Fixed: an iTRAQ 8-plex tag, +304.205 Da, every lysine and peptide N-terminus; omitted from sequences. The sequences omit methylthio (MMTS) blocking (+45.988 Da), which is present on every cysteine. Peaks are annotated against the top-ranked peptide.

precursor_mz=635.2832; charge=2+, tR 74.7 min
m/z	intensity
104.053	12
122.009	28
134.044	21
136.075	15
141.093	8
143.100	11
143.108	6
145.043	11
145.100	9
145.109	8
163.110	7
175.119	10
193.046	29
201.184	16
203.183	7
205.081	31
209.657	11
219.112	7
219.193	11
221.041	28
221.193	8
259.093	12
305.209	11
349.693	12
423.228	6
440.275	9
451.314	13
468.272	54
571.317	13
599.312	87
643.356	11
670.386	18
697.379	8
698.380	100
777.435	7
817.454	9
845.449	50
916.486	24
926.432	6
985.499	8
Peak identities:
134.044: y1 +D
205.081: y2 +A
468.272: b1 +Y
599.312: b2 +M
698.380: b3 +V
845.449: b4 +F
916.486: b5 +A
440.275: a1
571.317: a2
670.386: a3
817.454: a4
193.046: internal-AC-CO
219.112: internal-FA
221.041: internal-AC
104.053: immonium M
136.075: immonium Y
305.209: cleaved tag
Peptide: YMVFACAD [99%]
Mods: only the fixed ones
Formula: C49[13C]7H84N11[15N]O15S3
Intensity explained: 69%
Bond coverage: 7 of 7
Measured neutral mass: 1268.552 Da
Termini: one end was not made by the enzyme
Order not fixed by the main ion series: none

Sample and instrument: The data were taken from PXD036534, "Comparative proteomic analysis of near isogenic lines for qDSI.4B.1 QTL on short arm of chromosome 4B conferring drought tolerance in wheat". Species sampled: Triticum aestivum. The sample: strain: near-isogenic line pair qDSI.4B.1-8; material: flag leaf; time: 7 days after anthesis; fraction: 8. The proteins underwent trypsin digestion. Instrument used: Q Exactive HF.